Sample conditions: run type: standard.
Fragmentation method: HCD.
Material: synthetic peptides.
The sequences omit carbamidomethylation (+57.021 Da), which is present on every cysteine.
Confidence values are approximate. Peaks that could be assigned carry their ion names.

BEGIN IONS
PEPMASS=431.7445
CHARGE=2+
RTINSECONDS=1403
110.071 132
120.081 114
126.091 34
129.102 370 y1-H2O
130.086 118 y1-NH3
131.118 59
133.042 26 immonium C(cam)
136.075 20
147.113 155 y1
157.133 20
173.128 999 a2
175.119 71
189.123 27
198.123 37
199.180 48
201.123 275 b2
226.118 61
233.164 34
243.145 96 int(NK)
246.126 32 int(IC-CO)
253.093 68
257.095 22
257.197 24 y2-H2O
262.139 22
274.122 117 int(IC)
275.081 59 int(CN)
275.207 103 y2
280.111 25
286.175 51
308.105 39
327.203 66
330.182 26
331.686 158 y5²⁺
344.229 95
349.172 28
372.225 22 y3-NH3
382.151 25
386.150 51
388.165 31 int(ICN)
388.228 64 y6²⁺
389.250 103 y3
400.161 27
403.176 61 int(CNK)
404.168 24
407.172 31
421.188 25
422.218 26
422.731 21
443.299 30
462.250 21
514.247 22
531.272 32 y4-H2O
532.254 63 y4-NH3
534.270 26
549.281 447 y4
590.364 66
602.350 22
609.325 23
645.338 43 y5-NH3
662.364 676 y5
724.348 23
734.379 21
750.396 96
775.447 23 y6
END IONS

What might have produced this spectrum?
SLICNKK
P(correct): 0.99
Close rivals: none found

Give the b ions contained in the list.
b2.

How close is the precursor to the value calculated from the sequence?
Calculated m/z 431.7444 implies an error of +0.3 ppm.

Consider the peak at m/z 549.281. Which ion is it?
m/z 549.281 corresponds to y4, i.e. the last 4 residues (CNKK), charge 1+.

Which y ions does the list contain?
y1, y2, y3, y4, y5 and y6.